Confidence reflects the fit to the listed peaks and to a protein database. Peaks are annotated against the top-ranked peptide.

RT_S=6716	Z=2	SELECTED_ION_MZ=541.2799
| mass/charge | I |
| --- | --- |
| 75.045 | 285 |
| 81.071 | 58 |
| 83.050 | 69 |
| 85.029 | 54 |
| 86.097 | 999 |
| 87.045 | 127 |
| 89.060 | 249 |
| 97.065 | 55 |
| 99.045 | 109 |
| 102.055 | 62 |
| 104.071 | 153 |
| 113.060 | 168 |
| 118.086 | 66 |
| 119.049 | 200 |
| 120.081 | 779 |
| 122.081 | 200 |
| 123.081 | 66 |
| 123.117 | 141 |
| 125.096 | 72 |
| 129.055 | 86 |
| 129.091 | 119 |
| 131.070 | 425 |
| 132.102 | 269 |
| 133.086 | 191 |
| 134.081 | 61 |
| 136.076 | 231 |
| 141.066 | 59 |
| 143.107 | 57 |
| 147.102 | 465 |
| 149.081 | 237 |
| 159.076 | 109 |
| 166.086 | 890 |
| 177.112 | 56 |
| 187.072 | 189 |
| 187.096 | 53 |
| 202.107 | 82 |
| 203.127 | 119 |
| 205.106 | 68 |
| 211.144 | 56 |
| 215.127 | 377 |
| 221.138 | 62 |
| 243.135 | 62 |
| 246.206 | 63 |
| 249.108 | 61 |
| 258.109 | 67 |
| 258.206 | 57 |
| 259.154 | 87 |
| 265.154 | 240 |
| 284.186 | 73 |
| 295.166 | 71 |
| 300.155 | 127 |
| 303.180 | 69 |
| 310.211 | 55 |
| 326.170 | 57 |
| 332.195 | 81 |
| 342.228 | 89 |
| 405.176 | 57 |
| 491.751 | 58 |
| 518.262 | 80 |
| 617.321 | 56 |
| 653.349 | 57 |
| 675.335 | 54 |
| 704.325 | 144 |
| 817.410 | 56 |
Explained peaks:
mz,ion
166.086,y1
265.154,y2
187.072,b2
300.155,b3
704.325,b7
817.410,b8
159.076,a2
258.109,GEA internal
332.195,AFI internal
405.176,GEAF internal
86.097,imm(L/I)
102.055,imm(E)
120.081,imm(F)
Matches:
#1 GELGEAFIVF | 0.98
Modified residues: none
Bonds covered: 5 of 9
Source protein: RNA-binding protein 12 (RBM12, Q9NTZ6)
Organism: Homo sapiens
Measured neutral mass: 1080.545 Da
Residues whose order the peaks leave open: G1-E2, G4-F7

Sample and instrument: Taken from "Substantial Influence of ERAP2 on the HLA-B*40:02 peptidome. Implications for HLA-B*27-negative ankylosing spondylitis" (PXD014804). The sample was prepared from Homo sapiens. Sample details: strain: HMy2.C1R transfected with HLA-B*40:02; material: B lymphoblastoid cells; extract: HLA class I-bound peptides (W6/32 immunoaffinity, acid elution). Prep note: protease digestion skipped. Fragmentation was carried out by HCD, with Q Exactive as the instrument.